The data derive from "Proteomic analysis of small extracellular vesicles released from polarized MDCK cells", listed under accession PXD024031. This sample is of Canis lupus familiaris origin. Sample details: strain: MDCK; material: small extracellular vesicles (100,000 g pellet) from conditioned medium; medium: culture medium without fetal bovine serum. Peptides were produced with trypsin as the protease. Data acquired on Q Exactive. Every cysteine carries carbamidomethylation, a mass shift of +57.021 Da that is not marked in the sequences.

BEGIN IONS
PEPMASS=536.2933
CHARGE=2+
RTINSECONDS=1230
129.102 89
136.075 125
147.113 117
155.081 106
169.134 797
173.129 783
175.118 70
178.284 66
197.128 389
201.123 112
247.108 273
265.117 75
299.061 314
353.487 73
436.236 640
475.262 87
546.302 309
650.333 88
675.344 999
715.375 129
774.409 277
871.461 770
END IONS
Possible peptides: {"TVPVEAVNSR": "99%"}
Calculated monoisotopic mass: 1070.5720 Da | Backbone bonds with an ion: 6 of 9 | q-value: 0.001 | Measured neutral mass: 1070.572 Da | Residues the ladder does not order: T1-V2, V7-S9
Fragment ions: internal VP-CO = 169.134, a2 = 173.129, y1 = 175.118, internal VP = 197.128, b2 = 201.123, y8++ = 436.236, y4 = 475.262, y5 = 546.302, y6 = 675.344, y7 = 774.409, y8 = 871.461